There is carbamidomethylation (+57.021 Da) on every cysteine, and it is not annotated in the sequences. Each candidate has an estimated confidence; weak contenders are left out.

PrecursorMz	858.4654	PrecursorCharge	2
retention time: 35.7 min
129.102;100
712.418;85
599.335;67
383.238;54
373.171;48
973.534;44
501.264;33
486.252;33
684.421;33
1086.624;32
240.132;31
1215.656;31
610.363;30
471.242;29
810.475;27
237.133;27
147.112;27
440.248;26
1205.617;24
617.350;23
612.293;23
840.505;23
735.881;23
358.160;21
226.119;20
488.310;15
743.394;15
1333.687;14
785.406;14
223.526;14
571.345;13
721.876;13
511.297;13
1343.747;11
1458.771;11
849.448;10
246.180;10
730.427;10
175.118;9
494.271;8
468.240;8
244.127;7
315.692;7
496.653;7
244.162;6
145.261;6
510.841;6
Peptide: KEDKELYTVVQHVK (firm, 99%)
Elemental formula: C77H126N20O24
Precursor error: -5.3 ppm
Matched intensity: 67%
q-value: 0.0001
Protein match: Wings apart-like protein homolog (Wapl, Q65Z40)
Taxon: Mus musculus
Residues the ladder does not order: K1-E2, T8-V9
Matched peaks: 147.112 (y1) | 246.180 (y2) | 383.238 (y3) | 511.297 (y4) | 610.363 (y5) | 810.475 (y7) | 973.534 (y8) | 1086.624 (y9) | 1215.656 (y10) | 1343.747 (y11) | 1458.771 (y12) | 373.171 (b3) | 501.264 (b4) | 743.394 (b6) | 1205.617 (b10) | 1333.687 (b11) | 735.881 (b12^2+) | 785.406 (b13^2+) | 129.102 (y1-18) | 494.271 (y4-17) | 599.335 (y10-18^2+) | 240.132 (b2-18) | 612.293 (b5-18) | 849.448 (precursor-18^2+) | 237.133 (int(HV)) | 244.127 (int(DK)) | 486.252 (int(DKEL))

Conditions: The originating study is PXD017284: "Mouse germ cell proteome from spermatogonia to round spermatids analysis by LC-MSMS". This sample is of Mus musculus origin. Proteomic profiling of mouse male germ cells isolated at nine sub-stages of spermatogenesis, from spermatogonia through meiosis to round spermatids. Each sample's peptides were split into five high-pH fractions and each fraction was analysed three times. Sample details: material: male germ cells; fraction: fraction 2. Digestion: trypsin. Data were collected with HCD fragmentation on Q Exactive HF.